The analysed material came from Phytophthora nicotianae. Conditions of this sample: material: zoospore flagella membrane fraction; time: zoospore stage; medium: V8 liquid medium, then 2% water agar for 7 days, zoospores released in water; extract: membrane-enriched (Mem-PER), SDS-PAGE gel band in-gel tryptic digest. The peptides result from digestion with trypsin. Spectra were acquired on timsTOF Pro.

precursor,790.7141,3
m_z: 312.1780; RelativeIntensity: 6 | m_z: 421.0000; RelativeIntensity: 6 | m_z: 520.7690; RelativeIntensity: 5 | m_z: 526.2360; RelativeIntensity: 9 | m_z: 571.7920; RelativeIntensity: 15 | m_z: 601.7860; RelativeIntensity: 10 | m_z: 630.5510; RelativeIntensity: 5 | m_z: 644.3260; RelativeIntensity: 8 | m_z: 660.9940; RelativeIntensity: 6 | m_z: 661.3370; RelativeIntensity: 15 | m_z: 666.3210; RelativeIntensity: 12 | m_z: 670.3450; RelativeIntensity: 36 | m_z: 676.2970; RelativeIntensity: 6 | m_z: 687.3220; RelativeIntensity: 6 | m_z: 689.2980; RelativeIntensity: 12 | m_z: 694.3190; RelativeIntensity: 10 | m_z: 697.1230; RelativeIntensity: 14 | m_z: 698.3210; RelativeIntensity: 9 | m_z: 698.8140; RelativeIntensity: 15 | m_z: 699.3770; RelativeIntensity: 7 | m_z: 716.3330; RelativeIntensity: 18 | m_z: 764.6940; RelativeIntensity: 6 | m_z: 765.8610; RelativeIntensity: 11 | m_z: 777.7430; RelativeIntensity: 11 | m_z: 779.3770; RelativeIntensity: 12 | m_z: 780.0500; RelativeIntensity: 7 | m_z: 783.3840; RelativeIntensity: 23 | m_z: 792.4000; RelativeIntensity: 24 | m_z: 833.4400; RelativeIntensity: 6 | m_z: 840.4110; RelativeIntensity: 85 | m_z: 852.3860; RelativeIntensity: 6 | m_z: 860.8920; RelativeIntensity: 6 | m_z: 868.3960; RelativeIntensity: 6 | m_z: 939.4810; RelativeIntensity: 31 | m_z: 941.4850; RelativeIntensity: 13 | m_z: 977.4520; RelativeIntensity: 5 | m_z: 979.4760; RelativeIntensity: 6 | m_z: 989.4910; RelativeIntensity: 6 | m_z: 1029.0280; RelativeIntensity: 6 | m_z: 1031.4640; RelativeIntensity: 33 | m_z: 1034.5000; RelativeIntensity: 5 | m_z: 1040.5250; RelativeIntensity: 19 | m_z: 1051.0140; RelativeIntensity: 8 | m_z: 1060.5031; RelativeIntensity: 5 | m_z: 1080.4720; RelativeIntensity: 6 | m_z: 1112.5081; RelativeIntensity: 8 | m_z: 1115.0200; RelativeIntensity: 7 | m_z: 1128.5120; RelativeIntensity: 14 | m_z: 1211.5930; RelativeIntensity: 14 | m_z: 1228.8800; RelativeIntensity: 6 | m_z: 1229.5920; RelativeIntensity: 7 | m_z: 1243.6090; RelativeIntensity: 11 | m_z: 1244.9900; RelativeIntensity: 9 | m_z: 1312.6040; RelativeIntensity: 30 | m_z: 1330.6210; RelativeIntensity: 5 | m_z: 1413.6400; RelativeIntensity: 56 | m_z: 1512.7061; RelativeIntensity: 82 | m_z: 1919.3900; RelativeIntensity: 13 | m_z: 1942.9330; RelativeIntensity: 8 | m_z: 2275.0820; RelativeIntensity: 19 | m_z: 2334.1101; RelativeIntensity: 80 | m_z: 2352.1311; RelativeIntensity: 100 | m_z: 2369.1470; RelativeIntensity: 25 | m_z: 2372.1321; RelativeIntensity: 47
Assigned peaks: {"520.7690": "y10++", "661.3370": "y13-H2O++", "670.3450": "y13++", "716.3330": "b12++", "765.8610": "b13++", "783.3840": "y7", "840.4110": "y8", "868.3960": "b7", "939.4810": "y9", "1031.4640": "b8", "1040.5250": "y10", "1060.5031": "b19-NH3++", "1112.5081": "b20++", "1128.5120": "b9", "1312.6040": "b11-H2O", "1330.6210": "b11", "1413.6400": "b12-H2O", "1512.7061": "b13-H2O", "1942.9330": "y18"}
Assignment: WQLSHESYPTTTVGDSFTVSK (probable, 90%)
Chemical formula: C106H156N26O36
Monoisotopic mass: 2369.1176 Da
Error: +1.2 ppm
Explained intensity: 44%
Neutral mass: 2369.120 Da